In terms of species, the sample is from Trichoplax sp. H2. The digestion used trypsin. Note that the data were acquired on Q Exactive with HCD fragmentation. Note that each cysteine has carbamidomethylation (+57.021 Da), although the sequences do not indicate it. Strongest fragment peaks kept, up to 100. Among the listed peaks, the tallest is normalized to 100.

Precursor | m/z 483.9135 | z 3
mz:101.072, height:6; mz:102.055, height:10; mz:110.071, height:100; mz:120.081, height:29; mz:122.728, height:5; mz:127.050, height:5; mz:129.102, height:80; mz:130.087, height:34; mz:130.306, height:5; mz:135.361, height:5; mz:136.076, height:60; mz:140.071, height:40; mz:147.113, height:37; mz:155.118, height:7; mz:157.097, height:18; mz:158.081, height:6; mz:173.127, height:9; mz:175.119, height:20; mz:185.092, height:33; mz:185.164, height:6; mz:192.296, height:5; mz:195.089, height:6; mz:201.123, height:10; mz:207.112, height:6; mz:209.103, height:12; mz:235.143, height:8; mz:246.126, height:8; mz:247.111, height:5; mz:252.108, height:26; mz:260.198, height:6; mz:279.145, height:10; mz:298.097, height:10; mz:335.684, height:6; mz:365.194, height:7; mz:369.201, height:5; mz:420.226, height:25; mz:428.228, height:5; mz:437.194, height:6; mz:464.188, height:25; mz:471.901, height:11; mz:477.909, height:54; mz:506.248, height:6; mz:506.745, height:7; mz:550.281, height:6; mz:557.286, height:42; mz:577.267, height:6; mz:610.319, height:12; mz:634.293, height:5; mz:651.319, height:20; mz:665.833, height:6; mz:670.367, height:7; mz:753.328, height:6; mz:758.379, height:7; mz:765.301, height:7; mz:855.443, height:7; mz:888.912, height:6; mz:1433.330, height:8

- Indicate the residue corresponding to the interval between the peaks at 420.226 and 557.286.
  The observed gap, 137.060, agrees with the residue mass of histidine (H), 137.059.

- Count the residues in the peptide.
  Residue count: 13.

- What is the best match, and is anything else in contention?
    ETGGHLGQIHCIK: 0.99

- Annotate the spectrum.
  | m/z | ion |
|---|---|
| 110.071 | immonium H |
| 129.102 | y1-H2O |
| 477.909 | p-H2O 3+ |
| 557.286 | y4 |
| 147.113 | y1 |
| 130.087 | y1-NH3 |
| 252.108 | internal-GGH |
| 420.226 | y3 |
| 464.188 | b5-H2O |
| 610.319 | y11 2+ |
| 102.055 | a1 |
| 279.145 | y4 2+ |
| 298.097 | internal-HC |
| 670.367 | y5 |
| 365.194 | internal-GGHL |
| 855.443 | y7 |
| 506.745 | b10-H2O 2+ |
| 101.072 | immonium Q |
| 577.267 | b6-H2O |
| 260.198 | y2 |
| 335.684 | y5 2+ |
| 195.089 | internal-GH |
| 634.293 | b7-H2O |
| 428.228 | y7 2+ |

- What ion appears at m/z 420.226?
  mz=420.226; ion=y3; description=the last 3 residues (CIK), charge 1+

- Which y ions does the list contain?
  y1, y2, y3, y4, y5, y7 and y11.

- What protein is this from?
  Cytochrome P450 (TRIADDRAFT_54379, B3RRV3, Trichoplax adhaerens), residues 58 to 70.

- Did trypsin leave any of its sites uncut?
  The peptide contains none.